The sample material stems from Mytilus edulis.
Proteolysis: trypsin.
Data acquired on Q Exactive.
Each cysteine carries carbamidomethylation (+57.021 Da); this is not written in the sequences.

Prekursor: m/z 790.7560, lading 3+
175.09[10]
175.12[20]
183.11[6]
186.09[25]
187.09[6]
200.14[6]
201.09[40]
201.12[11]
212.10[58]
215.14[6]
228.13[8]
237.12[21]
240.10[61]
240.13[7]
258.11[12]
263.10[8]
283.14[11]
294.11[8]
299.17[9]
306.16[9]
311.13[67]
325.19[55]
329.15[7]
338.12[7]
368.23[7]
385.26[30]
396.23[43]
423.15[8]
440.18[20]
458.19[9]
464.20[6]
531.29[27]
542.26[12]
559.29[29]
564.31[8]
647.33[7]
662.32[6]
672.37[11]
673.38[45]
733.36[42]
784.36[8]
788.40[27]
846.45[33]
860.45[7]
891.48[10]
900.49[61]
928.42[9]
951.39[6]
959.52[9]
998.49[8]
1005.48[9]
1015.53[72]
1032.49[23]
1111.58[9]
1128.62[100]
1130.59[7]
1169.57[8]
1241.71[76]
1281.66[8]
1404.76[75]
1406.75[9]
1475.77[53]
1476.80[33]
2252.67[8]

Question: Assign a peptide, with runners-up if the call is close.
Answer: EQAEIPNLAYILNIDCKPLR
Match confidence: 99%

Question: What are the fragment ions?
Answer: y1+ 175.12; int NL-CO 200.14; int AE 201.09; int PN 212.10; int NL 228.13; b2-H2O+ 240.10; b2+ 258.11; int NLA 299.17; b3-H2O+ 311.13; int IPN 325.19; b3+ 329.15; y3-NH3+ 368.23; y3+ 385.26; int PNLA 396.23; b4-H2O+ 440.18; b4+ 458.19; int PNLAY 559.29; int PNLAYI 672.37; y5+ 673.38; y6+ 788.40; y15-H2O++ 891.48; y15++ 900.49; y8+ 1015.53; y9-NH3+ 1111.58; y9+ 1128.62; y10+ 1241.71; y11+ 1404.76

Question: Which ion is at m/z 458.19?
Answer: m/z 458.19 is identified as b4+, representing the first 4 residues (EQAE), charge 1+.

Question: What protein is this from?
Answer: Peroxisomal ATPase PEX1 (MEDL_33243, A0A8S3SNT2), residues 669 to 688 (not unique: other genes encoding it, 1).